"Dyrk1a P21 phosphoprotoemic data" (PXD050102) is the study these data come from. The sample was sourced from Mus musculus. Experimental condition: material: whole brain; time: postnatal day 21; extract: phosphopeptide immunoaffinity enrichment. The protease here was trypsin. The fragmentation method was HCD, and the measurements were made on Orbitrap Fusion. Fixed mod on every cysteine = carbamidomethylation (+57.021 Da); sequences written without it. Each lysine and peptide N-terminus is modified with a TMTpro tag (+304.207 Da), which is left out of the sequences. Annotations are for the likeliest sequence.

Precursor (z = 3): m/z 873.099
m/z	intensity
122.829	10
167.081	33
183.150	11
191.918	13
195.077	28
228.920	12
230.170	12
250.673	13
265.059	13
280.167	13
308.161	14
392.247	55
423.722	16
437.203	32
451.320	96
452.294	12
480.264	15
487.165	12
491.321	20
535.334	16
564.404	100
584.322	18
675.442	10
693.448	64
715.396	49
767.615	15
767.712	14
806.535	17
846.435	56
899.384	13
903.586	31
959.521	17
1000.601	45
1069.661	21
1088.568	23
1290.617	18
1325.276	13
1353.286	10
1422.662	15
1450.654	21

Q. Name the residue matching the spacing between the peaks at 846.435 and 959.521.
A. Between the peaks lies a gap of 113.086, matching leucine or isoleucine (L/I), for which the residue mass is 113.084.

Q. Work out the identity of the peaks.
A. 451.320 -> y1; 564.404 -> y2; 693.448 -> y3; 806.535 -> y4; 903.586 -> y5; 452.294 -> y5 2+; 584.322 -> y7 2+; 392.247 -> b1; 715.396 -> b4; 846.435 -> b5; 959.521 -> b6; 1088.568 -> b7; 1290.617 -> b9; 1450.654 -> b10; 675.442 -> y3-H2O; 1069.661 -> y7-H3PO4; 535.334 -> y7-H3PO4 2+; 1422.662 -> a10; 265.059 -> internal PS[Phospho]

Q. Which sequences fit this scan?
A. SPPEMLESDCPS[Phospho]PLELK, probability 0.99

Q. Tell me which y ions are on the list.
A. y1, y2, y3, y4, y5 and y7.

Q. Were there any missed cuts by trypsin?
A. The peptide contains none.

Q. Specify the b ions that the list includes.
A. b1, b4, b5, b6, b7, b9 and b10.